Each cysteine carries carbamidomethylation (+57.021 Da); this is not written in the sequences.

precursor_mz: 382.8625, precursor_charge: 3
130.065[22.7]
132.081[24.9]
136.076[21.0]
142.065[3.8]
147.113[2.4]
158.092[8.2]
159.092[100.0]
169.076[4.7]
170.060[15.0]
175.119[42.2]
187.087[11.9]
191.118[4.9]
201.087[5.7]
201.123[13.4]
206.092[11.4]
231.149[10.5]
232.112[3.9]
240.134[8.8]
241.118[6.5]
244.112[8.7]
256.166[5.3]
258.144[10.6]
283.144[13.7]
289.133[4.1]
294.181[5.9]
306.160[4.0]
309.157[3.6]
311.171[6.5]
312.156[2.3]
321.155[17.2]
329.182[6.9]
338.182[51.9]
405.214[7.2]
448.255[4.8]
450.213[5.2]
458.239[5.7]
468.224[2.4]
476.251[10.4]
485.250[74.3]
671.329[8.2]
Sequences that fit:
  KEAFWFYR, confident, 99%
PTMs: none | Molecular formula: C58H75N13O12 | Monoisotopic mass: 1145.5658 Da | Error: -0.1 ppm | Matched intensity: 68% | Backbone bonds with an ion: 6 of 7 | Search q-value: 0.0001 | Order taken from the database: K1-E2
Peak annotations:
m/z 136.076: imm Y
m/z 158.092: y1-NH3
m/z 159.092: imm W
m/z 175.119: y1
m/z 201.087: int EA
m/z 240.134: b2-H2O
m/z 241.118: b2-NH3
m/z 258.144: b2
m/z 311.171: b3-H2O
m/z 312.156: b3-NH3
m/z 321.155: y2-NH3
m/z 329.182: b3
m/z 338.182: y2
m/z 448.255: a4
m/z 458.239: b4-H2O
m/z 468.224: y3-NH3
m/z 476.251: b4
m/z 485.250: y3
m/z 671.329: y4

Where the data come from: The analysed material came from Cajanus cajan. Conditions of this sample: material: leaf. Enzyme used for proteolysis: trypsin. Acquired on Q Exactive HF.